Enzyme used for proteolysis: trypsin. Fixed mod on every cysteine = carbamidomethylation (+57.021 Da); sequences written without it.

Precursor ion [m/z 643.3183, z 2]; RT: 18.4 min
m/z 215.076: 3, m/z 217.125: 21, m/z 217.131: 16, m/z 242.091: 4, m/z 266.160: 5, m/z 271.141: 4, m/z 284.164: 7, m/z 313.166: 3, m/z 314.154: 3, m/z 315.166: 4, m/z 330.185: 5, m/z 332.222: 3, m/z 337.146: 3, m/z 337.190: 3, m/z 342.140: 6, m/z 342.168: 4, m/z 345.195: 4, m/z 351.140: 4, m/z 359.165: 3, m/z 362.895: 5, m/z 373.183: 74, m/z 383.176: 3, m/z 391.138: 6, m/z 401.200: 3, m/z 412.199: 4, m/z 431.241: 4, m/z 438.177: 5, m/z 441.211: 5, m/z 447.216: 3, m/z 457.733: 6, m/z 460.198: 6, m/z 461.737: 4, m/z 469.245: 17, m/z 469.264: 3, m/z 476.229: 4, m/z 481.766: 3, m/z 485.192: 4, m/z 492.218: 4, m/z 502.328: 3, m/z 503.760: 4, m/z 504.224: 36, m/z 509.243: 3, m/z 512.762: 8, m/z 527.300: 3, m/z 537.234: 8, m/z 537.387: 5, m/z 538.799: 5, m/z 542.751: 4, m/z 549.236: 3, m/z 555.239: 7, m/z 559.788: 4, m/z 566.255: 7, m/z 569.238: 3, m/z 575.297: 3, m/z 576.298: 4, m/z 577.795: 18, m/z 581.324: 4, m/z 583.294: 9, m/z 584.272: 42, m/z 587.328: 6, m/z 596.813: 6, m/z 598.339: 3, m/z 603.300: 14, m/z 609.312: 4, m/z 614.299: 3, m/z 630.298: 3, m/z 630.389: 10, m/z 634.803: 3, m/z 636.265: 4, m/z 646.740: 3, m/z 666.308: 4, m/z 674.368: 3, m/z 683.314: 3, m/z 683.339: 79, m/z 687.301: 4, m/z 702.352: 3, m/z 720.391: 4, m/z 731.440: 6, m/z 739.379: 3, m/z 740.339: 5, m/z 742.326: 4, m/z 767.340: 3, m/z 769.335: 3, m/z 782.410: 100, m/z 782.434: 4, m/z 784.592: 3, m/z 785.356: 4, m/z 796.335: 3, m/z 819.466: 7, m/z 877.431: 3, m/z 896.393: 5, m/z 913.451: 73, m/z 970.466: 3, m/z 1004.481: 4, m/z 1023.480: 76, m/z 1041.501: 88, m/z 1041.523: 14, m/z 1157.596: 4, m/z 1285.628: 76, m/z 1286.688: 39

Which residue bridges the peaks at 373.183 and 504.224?
The gap comes to 131.041. The residue that fits is methionine (M), residue mass 131.040.

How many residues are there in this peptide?
11 residues long.

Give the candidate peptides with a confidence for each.
MIQMVVDNAHK [99%]

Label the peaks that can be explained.
| m/z | ion |
|---|---|
| 217.131 | a2 |
| 266.160 | y2-H2O |
| 284.164 | y2 |
| 342.168 | y6²⁺ |
| 345.195 | a3 |
| 373.183 | b3 |
| 469.245 | y4 |
| 476.229 | a4 |
| 504.224 | b4 |
| 566.255 | y5-H2O |
| 575.297 | a5 |
| 577.795 | y10²⁺ |
| 584.272 | y5 |
| 603.300 | b5 |
| 634.803 | precursor-NH3²⁺ |
| 666.308 | y6-NH3 |
| 674.368 | a6 |
| 683.339 | y6 |
| 702.352 | b6 |
| 782.410 | y7 |
| 913.451 | y8 |
| 1023.480 | y9-H2O |
| 1041.523 | y9 |
| 1285.628 | precursor |

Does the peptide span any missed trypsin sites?
No site was missed.

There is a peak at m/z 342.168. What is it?
The signal at m/z 342.168 corresponds to y6²⁺, namely the last 6 residues (VDNAHK), charge 2+.

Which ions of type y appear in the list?
y2, y4, y5, y6, y7, y8, y9 and y10.